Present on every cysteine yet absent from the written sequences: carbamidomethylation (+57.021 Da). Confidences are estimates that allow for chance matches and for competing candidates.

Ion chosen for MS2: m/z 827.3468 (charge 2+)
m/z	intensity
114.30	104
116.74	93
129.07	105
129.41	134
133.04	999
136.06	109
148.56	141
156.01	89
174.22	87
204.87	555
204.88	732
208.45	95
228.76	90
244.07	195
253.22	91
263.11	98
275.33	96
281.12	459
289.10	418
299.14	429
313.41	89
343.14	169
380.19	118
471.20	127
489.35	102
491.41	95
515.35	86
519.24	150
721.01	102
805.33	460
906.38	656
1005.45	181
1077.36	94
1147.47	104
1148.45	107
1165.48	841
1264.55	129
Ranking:
#1 GACTVCVTGNDNEEK, 99%
Mods: only the fixed ones
Intensity explained: 49%
Bond coverage: 8 of 14
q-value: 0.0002
Measured neutral mass: 1652.679 Da
Fragment annotation:
519.24,y4
805.33,y7
1005.45,y9
1165.48,y10
1264.55,y11
129.07,b2
289.10,b3
906.38,b9
1147.47,y10-H2O
1148.45,y10-NH3
471.20,b5-H2O
133.04,immonium C(cam)

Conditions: Proteins were cut into peptides with trypsin. The measurements were made on Q Exactive.